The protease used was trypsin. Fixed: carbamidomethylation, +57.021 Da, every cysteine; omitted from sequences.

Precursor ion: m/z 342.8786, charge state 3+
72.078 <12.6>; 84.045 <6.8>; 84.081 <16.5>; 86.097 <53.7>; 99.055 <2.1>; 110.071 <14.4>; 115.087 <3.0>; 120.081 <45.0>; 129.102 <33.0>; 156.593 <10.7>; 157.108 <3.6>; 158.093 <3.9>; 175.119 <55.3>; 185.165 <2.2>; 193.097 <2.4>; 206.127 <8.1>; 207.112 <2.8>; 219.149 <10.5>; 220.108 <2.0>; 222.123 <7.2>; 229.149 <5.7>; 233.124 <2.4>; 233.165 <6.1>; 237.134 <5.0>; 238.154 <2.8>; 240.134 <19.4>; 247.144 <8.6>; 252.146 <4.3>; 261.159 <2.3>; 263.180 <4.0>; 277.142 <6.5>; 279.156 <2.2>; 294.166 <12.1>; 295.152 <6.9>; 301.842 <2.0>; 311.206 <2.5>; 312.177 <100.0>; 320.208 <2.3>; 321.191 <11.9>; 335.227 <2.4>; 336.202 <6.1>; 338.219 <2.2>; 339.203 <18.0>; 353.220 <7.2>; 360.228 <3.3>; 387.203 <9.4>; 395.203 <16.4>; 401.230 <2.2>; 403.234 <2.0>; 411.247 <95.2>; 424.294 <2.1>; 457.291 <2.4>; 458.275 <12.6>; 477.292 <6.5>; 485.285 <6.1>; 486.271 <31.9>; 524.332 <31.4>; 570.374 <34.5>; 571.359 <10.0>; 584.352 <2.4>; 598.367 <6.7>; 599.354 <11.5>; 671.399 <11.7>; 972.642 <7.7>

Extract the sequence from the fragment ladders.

A neutral mass of 1025.614 Da follows from the precursor at m/z 342.8786 with charge 3+.

y-ion series, C-terminus onward, starting at 19.018 (water plus a proton):
y1 175.119: +156.101 = R
y2 312.177: +137.058 = H
y3 411.247: +99.070 = V
y4 524.332: +113.085 = L/I
y5 671.399: +147.067 = F
Whole peptide (MH+) minus the last y ion: 355.22 = unidentified residues

The steps fix [gap 355.22]FLVHR, where a mass stands for residues that they leave open. I and L are not distinguished.

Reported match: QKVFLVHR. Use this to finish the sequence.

Gap 355.22 -> QKV (355.222)
The peptide's calculated mass is 1025.613 Da.

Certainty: 0.99
Assignments: {"immonium Q-NH3": 84.05, "immonium K-NH3": 84.08, "immonium L/I": 86.10, "immonium H": 110.07, "b2-H2O++": 120.08, "y2++": 156.59, "y1-H2O+": 157.11, "y1-NH3+": 158.09, "y1+": 175.12, "y3++": 206.13, "int VF-CO": 219.15, "int FL-CO": 233.17, "int VH": 237.13, "b2-NH3+": 240.13, "int VF": 247.14, "int FL": 261.16, "y2-H2O+": 294.17, "y2-NH3+": 295.15, "y2+": 312.18, "y5++": 336.20, "b3-H2O+": 338.22, "b3-NH3+": 339.20, "int VFL": 360.23, "y3+": 411.25, "b4-H2O+": 485.29, "b4-NH3+": 486.27, "y4+": 524.33, "b5-H2O+": 598.37, "b5-NH3+": 599.35, "y5+": 671.40}